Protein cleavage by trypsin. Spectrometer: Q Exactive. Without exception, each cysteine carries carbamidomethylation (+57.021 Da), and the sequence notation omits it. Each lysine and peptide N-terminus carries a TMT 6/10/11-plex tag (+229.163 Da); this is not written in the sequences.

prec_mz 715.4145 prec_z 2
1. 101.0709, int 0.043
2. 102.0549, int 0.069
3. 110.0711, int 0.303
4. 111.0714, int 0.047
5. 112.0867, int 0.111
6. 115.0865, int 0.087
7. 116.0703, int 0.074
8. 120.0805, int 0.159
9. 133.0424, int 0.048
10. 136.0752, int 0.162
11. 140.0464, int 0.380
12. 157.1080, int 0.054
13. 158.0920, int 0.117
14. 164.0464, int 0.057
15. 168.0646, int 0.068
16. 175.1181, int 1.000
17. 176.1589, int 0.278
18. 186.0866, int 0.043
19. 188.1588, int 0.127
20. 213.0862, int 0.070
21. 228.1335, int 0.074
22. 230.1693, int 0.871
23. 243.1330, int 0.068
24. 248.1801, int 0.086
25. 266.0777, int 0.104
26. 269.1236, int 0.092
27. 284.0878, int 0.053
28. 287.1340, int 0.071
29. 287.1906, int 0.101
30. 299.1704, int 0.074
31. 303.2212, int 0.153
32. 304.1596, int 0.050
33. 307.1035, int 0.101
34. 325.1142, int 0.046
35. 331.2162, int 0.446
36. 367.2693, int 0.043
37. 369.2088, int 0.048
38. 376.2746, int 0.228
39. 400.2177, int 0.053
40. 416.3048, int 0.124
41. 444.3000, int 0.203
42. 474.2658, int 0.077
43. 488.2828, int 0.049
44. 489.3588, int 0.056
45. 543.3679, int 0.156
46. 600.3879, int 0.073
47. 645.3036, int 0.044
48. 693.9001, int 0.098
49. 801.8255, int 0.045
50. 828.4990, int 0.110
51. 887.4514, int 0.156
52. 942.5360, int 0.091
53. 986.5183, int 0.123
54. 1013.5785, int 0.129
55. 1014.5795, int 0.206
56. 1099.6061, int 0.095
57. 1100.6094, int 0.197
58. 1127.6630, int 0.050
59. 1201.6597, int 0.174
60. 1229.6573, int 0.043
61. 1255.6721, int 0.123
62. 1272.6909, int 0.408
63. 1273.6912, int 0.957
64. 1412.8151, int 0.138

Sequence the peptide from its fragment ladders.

At charge 2+, a precursor m/z of 715.4145 gives a neutral mass of 1428.814 Da.

In the y series, reading runs from the C-terminus and begins at water plus a proton (19.018):
y1 175.1181: +156.1003 = R
y2 304.1596: +129.0415 = E
y4 488.2828: +184.1232 = a gap that may be A + L/I (this step gives no order)
y ion 887.4514: +399.1686 = a gap, left open
y ion 986.5183: +99.0669 = V
y ion 1099.6061: +113.0878 = L/I
From the last y ion to the intact peptide (MH+): 330.22 = T with the terminal +229.16

The b ladder begins at 1.007 (a proton) and is read from the N-terminus:
b1 331.2162: +330.2089 = T with the terminal +229.16
b2 444.3000: +113.0838 = L/I
b3 543.3679: +99.0679 = V
b4 600.3879: +57.0200 = G
b6 828.4990: +228.1111 = a gap that may be D + L/I, or E + V, or M + P (this step gives no order)
b7 942.5360: +114.0370 = N
b8 1013.5785: +71.0425 = A
(MH+ - H2O) less the final b ion: 398.23 = a gap, left open

Given the precursor mass, the b ion at 1013.5785 and the y ion at 304.1596 break bonds that are 113.09 apart: L/I

Putting the steps together: TLVG{228.1111}NALER. This is not a full sequence. Read L as L or I.

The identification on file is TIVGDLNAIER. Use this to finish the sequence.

228.1111: DL, 228.111 by calculation
The peptide's calculated mass is 1428.814 Da.

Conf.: 0.99
Peak labels: y1 +R = 175.1181 | y2 +E = 304.1596 | y4 +AI = 488.2828 | y8 = 887.4514 | y9 +V = 986.5183 | y10 +I = 1099.6061 | b1 +T = 331.2162 | b2 +I = 444.3000 | b3 +V = 543.3679 | b4 +G = 600.3879 | b6 +DL = 828.4990 | b7 +N = 942.5360 | b8 +A = 1013.5785 | y1-H2O = 157.1080 | y1-NH3 = 158.0920 | y2-NH3 = 287.1340 | y3-NH3 = 400.2177 | a1 = 303.2212 | a2 = 416.3048 | LNA internal = 299.1704 | imm E = 102.0549 | imm R-NH3 = 112.0867 | whole tag = 230.1693